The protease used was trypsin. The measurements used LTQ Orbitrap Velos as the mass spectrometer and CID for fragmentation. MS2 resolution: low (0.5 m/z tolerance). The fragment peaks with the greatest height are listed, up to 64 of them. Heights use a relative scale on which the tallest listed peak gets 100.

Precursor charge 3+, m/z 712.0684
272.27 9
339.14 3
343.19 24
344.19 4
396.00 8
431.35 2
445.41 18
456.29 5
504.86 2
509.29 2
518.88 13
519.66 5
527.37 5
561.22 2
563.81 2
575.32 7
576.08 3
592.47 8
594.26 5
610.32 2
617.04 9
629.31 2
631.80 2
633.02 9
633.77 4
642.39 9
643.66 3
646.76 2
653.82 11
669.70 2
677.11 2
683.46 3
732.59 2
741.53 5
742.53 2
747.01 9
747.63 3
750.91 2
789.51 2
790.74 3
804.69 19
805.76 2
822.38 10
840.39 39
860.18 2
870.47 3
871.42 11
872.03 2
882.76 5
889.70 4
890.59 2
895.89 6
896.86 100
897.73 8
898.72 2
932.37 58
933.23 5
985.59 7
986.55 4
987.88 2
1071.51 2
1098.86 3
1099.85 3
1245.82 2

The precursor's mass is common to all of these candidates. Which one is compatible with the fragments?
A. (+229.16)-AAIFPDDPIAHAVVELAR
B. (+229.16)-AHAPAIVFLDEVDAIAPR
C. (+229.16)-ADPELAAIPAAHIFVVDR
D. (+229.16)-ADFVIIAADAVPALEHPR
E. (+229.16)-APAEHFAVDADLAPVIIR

B, peptide (+229.16)-AHAPAIVFLDEVDAIAPR. Matched b and y ions stand at 1 for A, 25 for B, 5 for C, 3 for D and 3 for E.

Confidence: near certain, 99%
Annotated peaks: 896.86 [b15++], 932.37 [b16++], 840.39 [b14++], 343.19 [y3], 804.69 [b13++ or y15-H2O++], 445.41 [b7++], 518.88 [b8++], 633.02 [b10++], 747.01 [b12++], 272.27 [y2], 642.39 [y6], 985.59 [y9], 575.32 [b9++], 527.37 [y5], 456.29 [y4], 741.53 [y7], 986.55 [y9 M+1], 889.70 [b7], 870.47 [y8], 890.59 [b7 M+1], 1245.82 [y11], 742.53 [y7 M+1]